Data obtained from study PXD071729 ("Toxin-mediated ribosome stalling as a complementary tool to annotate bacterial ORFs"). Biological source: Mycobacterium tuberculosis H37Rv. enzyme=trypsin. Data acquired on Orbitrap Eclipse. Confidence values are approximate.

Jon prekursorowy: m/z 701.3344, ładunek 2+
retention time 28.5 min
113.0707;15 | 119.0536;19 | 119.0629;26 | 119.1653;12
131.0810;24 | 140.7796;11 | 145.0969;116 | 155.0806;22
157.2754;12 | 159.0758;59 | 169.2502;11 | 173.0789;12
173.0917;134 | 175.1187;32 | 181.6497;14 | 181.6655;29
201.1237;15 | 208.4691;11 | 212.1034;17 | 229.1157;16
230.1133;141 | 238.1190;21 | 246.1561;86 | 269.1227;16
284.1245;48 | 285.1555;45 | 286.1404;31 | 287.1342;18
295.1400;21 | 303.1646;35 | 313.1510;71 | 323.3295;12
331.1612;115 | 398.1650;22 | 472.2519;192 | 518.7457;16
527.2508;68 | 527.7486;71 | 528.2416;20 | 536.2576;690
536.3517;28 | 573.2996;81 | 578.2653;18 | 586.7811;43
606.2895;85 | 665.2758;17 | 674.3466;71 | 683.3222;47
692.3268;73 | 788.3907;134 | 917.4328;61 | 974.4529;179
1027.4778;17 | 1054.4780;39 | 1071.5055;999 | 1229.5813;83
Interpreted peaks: y1 +R at 175.1187, y2 +A at 246.1561, y4 +PE at 472.2519, y5 +T at 573.2996, y6 +T at 674.3466, y7 +N at 788.3907, y8 +E at 917.4328, y9 +G at 974.4529, y10 +P at 1071.5055, y10^2 at 536.2576, y11^2 +T at 586.7811, y12 +G at 1229.5813, b2 +TA at 173.0917, b3 +G at 230.1133, b4 +T at 331.1612, b11 at 1027.4778, y10-NH3 at 1054.4780, y10-H2O^2 at 527.2508, y10-NH3^2 at 527.7486, y11-NH3^2 at 578.2653, y12-H2O^2 at 606.2895, b2-H2O at 155.0806, b3-H2O at 212.1034, b4-H2O at 313.1510, a2 at 145.0969, a4 at 303.1646, p-H2O^2 at 692.3268, internal GT-CO at 131.0810, internal GT at 159.0758, internal PGE at 284.1245, internal PGEN at 398.1650
Proposed peptide: TAGTPGENTTPEAR, secure
Mods: none; Precursor error: +0.8 ppm; Bond coverage: 12 of 13; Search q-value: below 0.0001; From protein: Possible two component system response transcriptional positive regulator PhoP (phoP, P71814); Location: 9-22; Taxon: Mycobacterium tuberculosis; Precursor neutral mass: 1400.654 Da; Order not fixed by the main ion series: T1-A2